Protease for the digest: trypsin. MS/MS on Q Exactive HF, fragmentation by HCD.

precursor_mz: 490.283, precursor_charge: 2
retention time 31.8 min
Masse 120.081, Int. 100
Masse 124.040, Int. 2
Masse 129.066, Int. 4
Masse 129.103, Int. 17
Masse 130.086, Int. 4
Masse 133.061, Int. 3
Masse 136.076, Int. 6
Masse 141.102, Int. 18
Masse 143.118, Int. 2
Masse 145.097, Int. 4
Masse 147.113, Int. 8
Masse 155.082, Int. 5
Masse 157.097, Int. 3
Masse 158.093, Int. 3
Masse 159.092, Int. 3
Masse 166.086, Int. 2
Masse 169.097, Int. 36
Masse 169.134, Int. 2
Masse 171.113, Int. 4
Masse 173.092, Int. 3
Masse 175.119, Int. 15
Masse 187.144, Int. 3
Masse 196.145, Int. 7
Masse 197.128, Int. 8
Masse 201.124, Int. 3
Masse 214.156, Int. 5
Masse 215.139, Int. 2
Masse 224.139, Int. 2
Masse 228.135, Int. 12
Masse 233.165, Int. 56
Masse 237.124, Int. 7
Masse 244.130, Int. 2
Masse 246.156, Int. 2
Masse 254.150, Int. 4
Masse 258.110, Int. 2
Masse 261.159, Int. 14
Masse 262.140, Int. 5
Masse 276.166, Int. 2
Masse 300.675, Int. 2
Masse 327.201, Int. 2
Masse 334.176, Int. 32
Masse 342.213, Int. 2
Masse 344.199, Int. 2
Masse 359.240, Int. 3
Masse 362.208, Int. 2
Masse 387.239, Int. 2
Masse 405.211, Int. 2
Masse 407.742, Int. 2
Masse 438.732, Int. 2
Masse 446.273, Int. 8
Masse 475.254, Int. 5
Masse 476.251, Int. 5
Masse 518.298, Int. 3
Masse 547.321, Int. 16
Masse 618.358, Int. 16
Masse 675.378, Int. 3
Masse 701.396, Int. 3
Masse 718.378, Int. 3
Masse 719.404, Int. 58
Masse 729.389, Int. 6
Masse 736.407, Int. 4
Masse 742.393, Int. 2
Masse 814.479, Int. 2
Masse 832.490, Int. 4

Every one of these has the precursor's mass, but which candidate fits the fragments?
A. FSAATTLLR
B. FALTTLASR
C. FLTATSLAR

Chosen: C (FLTATSLAR).

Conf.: confident
Explained peaks: 120.081 -> imm F; 719.404 -> y_7; 233.165 -> a_2; 618.358 -> y_6; 547.321 -> y_5; 175.119 -> y_1; 261.159 -> b_2; 197.128 -> internal LT-H2O; 446.273 -> y_4; 155.082 -> internal TA-H2O; 832.490 -> y_8; 145.097 -> internal TA-CO; 701.396 -> y_7-H2O; 173.092 -> internal TA; 201.124 -> internal SL; 158.093 -> y_1-NH3; 359.240 -> y_3; 187.144 -> internal LT-CO; 246.156 -> y_2; 215.139 -> internal LT; 362.208 -> b_3; 407.742 -> y_8-H2O(2+); 342.213 -> y_3-NH3; 814.479 -> y_8-H2O; 300.675 -> y_6-H2O(2+); 344.199 -> b_3-H2O